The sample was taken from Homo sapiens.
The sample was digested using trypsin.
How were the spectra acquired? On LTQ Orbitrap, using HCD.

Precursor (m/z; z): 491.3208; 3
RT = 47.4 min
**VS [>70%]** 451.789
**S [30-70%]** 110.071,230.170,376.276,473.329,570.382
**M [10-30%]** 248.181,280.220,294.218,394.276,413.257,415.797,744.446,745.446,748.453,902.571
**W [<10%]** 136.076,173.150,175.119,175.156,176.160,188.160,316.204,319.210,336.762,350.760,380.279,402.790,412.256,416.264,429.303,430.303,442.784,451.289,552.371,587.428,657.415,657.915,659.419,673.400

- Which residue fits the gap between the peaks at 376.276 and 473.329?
  Observed difference: 97.053. Matching residue: proline (P). Residue mass: 97.053.

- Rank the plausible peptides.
  (tmt)-K(tmt)LSDPPK(tmt) (0.98)

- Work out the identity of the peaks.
  tag ion: 230.170
b1^2: 294.218
b2^2: 350.760
y1: 376.276
b3^2: 394.276
b4-H2O^2: 442.784
b4^2: 451.789
y2: 473.329
y3-H2O: 552.371
y3: 570.382
b1: 587.428
b4: 902.571

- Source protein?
  N-lysine methyltransferase SMYD2 (SMYD2, Q9NRG4), residues 281 to 287.

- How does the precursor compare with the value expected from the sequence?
  Theoretical m/z 491.3199; mass error +1.8 ppm.

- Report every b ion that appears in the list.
  b1, b2, b3 and b4.

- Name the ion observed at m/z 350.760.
  m/z 350.760 corresponds to b2^2, i.e. the first 2 residues (KL), charge 2+.